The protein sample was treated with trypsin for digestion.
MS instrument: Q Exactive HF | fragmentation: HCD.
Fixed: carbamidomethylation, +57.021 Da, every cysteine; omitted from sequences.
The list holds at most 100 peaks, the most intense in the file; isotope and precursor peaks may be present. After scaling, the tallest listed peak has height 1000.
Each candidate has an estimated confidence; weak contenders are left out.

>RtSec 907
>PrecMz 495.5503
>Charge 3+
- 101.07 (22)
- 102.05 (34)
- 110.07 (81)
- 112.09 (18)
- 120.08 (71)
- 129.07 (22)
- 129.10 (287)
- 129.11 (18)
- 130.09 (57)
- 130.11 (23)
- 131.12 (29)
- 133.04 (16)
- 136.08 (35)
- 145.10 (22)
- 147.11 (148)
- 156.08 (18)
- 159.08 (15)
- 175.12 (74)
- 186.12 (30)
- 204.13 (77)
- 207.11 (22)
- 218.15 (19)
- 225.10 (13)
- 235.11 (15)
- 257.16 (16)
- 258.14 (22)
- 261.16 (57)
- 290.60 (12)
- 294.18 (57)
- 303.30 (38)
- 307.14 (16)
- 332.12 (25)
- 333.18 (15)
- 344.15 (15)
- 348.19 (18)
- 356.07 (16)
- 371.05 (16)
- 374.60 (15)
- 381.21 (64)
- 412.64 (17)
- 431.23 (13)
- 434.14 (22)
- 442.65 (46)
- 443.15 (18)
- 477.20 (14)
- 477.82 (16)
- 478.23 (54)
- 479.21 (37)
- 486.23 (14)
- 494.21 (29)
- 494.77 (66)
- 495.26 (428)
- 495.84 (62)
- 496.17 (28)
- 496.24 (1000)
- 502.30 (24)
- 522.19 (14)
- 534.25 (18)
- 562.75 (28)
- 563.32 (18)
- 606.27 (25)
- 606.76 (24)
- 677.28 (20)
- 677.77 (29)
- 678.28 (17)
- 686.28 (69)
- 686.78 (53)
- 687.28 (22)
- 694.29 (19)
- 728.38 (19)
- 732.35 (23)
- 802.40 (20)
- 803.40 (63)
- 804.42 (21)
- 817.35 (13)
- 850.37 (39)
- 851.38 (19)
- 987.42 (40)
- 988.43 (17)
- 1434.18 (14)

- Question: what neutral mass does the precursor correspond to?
  1483.629 Da, obtained as 3 × (m/z − 1.00728).

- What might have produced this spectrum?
  ICSHHGVCSNEGK
How sure: secure

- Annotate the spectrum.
  102.05 -> imm E | 110.07 -> imm H | 129.10 -> y(1)-H2O | 130.09 -> y(1)-NH3 | 130.11 -> y(1)-H2O iso1 | 133.04 -> imm C(cam) | 147.11 -> y(1) | 186.12 -> y(2)-H2O | 204.13 -> y(2) | 333.18 -> y(3) | 522.19 -> int. CSHH | 534.25 -> y(5) | 562.75 -> y(10)++ | 606.27 -> y(11)++ | 677.28 -> y(12)-H2O++ | 677.77 -> y(12)-NH3++ | 686.28 -> y(12)++ | 686.78 -> y(12)++ iso1 | 687.28 -> y(12)++ iso2 | 694.29 -> y(6) | 850.37 -> y(8) | 851.38 -> y(8) iso1 | 987.42 -> y(9) | 988.43 -> y(9) iso1

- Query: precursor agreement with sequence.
  Expected m/z 495.5505; deviation -0.4 ppm.

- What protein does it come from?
  Disintegrin and metalloproteinase domain-containing protein 11 (ADAM11, O75078), residues 685 to 697.

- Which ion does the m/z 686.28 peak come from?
  The ion y(12)++ accounts for m/z 686.28: the last 12 residues (CSHHGVCSNEGK), charge 2+.

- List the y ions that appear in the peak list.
  y1, y2, y3, y5, y6, y8, y9, y10, y11 and y12.